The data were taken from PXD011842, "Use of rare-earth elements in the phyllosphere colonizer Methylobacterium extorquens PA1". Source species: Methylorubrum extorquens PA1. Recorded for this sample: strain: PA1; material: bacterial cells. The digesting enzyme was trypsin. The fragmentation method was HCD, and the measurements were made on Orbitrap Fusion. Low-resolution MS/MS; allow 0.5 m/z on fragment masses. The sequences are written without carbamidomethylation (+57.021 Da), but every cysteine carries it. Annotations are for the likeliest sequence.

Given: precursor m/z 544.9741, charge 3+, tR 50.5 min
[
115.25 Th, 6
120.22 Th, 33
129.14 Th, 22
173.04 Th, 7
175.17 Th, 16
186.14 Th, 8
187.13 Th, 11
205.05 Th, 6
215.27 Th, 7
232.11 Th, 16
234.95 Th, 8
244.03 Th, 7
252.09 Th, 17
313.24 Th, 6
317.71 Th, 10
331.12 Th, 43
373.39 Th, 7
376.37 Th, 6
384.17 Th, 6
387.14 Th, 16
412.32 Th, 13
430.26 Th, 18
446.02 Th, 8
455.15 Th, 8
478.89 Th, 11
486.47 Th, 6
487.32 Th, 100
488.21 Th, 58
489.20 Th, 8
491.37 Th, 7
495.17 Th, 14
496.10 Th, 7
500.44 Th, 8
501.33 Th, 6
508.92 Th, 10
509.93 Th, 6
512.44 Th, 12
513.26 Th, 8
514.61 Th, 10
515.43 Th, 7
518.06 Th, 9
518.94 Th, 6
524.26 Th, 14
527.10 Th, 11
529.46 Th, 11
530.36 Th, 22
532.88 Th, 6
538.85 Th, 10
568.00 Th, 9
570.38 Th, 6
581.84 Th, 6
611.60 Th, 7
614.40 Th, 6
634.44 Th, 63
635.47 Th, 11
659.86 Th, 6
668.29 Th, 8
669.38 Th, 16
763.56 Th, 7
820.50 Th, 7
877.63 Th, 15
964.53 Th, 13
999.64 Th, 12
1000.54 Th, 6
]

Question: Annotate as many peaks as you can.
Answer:
mz,ion
175.17,y1 +R
232.11,y2 +G
331.12,y3 +V
430.26,y4 +V
487.32,y5 +G
634.44,y6 +F
317.71,y6++
763.56,y7 +E
820.50,y8 +G
964.53,y10 +SG
611.60,y13++ +TGV
668.29,y14++ +I
186.14,b2 +GK
412.32,b4 +II
570.38,b6 +TG
669.38,b7 +V
999.64,b11
500.44,b11++
313.24,y3-H2O
491.37,b11-H2O++
120.22,immonium F
635.47,y6 isotope
1000.54,b11 isotope

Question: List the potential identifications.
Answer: GKIITGVSGGEFGVVGR
Confidence: 99%